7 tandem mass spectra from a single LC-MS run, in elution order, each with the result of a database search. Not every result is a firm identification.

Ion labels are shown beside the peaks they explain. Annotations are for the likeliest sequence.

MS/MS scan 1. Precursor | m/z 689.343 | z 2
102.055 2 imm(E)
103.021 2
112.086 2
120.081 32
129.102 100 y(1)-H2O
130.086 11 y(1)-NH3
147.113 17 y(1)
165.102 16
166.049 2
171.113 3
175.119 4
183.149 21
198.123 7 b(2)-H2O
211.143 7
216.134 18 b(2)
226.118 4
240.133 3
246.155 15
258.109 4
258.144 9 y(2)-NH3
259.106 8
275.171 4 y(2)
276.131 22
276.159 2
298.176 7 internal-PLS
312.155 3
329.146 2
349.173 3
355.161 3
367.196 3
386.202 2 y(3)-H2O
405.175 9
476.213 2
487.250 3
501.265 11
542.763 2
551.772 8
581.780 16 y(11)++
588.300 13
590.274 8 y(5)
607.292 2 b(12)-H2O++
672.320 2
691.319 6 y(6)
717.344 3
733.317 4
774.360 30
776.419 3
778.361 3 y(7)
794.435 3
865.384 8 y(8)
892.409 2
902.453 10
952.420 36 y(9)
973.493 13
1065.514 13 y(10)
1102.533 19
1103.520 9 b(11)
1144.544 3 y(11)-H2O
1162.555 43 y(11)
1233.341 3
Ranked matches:
1. SKPLSSSTGEEQK	confident, 99%

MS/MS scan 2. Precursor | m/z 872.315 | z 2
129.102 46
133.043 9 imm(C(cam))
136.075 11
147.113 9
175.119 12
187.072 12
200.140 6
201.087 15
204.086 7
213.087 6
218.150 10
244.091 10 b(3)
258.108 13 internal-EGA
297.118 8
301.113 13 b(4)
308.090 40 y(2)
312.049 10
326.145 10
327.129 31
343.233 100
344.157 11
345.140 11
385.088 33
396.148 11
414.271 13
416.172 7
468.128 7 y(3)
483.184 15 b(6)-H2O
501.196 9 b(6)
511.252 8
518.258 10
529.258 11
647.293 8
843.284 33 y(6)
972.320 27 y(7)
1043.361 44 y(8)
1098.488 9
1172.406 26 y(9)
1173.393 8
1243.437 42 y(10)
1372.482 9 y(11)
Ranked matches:
1. GGEGAEAEAEKC(cam)SC(cam)C(cam)E	confident, 99%

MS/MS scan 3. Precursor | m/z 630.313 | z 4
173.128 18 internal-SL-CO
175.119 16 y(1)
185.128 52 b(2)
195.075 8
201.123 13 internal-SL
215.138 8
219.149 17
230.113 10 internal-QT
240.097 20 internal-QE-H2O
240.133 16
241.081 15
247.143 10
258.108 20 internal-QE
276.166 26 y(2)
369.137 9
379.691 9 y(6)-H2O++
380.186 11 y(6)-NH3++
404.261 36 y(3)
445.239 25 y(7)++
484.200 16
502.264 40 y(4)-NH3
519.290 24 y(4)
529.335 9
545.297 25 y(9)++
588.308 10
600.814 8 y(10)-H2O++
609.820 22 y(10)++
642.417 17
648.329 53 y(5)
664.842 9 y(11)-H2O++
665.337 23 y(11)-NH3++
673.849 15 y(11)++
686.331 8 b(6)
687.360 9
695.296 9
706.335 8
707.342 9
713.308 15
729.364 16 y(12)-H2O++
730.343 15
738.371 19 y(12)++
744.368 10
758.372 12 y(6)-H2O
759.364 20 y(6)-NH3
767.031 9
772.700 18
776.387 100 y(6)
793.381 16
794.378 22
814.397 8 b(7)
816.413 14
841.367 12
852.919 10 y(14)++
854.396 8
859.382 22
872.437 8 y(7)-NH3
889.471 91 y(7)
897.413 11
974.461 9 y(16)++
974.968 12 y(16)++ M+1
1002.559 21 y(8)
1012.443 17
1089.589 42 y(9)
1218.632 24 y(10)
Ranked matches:
1. ALEEKDQTQEQESLLQEDKTR	confident, 99%

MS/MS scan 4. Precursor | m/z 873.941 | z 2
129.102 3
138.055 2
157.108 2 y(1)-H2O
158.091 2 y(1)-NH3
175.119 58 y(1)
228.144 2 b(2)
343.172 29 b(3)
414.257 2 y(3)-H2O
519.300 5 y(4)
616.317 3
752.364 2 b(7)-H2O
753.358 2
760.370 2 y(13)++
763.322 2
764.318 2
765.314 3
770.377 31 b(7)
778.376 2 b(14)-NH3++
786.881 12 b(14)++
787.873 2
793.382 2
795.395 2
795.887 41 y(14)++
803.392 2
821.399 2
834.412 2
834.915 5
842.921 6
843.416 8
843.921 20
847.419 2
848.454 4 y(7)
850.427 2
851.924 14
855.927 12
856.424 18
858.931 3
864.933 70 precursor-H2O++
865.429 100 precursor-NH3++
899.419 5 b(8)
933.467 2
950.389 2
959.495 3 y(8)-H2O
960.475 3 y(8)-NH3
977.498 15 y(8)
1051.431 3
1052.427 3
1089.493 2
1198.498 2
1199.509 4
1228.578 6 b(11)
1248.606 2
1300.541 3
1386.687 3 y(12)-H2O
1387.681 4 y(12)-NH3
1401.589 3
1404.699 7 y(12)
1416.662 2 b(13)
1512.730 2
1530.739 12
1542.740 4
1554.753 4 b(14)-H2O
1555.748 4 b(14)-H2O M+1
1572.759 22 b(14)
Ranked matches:
1. RADQLADESLESTRR	confident, 99%

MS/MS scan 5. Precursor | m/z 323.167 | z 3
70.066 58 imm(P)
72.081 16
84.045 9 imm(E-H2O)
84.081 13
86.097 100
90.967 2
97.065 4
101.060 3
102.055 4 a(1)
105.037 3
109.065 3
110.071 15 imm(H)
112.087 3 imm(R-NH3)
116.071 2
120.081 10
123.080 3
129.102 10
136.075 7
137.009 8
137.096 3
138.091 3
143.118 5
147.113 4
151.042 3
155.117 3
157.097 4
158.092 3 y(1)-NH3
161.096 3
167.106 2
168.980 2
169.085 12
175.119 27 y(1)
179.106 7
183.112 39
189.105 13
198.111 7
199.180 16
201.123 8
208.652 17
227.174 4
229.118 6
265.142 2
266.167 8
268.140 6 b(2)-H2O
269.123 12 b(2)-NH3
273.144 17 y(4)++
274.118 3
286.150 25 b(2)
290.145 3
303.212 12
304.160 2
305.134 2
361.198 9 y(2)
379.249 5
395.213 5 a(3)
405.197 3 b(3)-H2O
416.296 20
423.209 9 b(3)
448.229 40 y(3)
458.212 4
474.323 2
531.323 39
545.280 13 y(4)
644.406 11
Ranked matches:
1. ERHPSWR	confident, 99%

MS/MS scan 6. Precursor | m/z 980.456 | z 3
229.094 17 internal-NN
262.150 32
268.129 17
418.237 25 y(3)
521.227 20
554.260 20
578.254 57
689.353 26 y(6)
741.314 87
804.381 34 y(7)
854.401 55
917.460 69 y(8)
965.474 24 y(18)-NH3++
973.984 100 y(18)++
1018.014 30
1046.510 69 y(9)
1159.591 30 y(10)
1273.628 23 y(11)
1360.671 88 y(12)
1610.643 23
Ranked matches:
1. MTNNEDSLSPTSSTLSNLELDAAEKDR picked at isotope +1	fairly confident, 90%

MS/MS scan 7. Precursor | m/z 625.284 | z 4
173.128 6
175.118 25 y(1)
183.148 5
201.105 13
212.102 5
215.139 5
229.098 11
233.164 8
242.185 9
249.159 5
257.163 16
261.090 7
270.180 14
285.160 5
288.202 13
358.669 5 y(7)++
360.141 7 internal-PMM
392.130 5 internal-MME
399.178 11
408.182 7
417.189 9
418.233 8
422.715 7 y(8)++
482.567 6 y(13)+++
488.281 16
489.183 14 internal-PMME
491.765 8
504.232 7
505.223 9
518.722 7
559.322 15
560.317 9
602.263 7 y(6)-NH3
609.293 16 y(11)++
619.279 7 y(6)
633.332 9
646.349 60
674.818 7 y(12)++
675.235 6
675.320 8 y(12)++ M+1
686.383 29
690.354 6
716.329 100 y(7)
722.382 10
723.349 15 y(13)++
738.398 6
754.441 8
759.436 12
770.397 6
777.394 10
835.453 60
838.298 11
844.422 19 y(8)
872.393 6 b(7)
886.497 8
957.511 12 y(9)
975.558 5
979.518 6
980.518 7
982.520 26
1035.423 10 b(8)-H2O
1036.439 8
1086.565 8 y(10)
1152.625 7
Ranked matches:
1. IC(cam)ANHYIT(ph)PMMELKPNAGSDR	tentative, 55%
2. IC(cam)ANHY(ph)ITPMMELKPNAGSDR	tentative, 45%

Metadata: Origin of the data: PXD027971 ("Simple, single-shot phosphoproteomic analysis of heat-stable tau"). Species in the dataset: Macaca mulatta and Rattus norvegicus. The study develops an antibody-free, single-shot LC-MS/MS method to profile phosphorylation across the whole heat-stable tau protein, first in young versus aged rat frontal cortex and then in rhesus macaque prefrontal cortex. Macaques of different ages, young (<18 years) and aged (>18 years), including an aged animal with known low tau phosphorylation, were analysed. Each sample was run as total lysate and after TiO2 phosphopeptide enrichment, using either DTT or TCEP reduction. Sample conditions: material: dorsolateral prefrontal cortex; time: 28.6 years of age; age group: aged; extract: heat-stable fraction, total lysate (unenriched). The digesting enzyme was trypsin. Instrument for these spectra: Q Exactive.